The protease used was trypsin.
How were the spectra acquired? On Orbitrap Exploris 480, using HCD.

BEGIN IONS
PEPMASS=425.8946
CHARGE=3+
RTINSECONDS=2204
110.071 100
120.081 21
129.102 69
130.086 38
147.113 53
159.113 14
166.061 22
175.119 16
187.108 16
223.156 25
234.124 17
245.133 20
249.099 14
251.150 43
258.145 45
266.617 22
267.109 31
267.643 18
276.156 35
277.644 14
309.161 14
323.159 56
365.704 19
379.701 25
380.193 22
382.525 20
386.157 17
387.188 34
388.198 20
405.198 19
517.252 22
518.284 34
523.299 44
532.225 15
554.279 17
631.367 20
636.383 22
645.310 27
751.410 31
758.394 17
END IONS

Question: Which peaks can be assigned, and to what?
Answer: 110.071: imm H, 129.102: y1-H2O, 130.086: y1-NH3, 147.113: y1, 223.156: a2, 249.099: int. HE-H2O, 251.150: b2, 258.145: y2-H2O, 267.109: int. HE, 276.156: y2, 323.159: b5++, 379.701: b6++, 380.193: b3, 387.188: y3-H2O, 388.198: y9+++, 405.198: y3, 517.252: b4, 518.284: y4, 532.225: int. HEHQ, 631.367: y5, 645.310: b5, 758.394: b6

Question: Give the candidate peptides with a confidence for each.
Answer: LHEHQLIEEK (confident, 99%)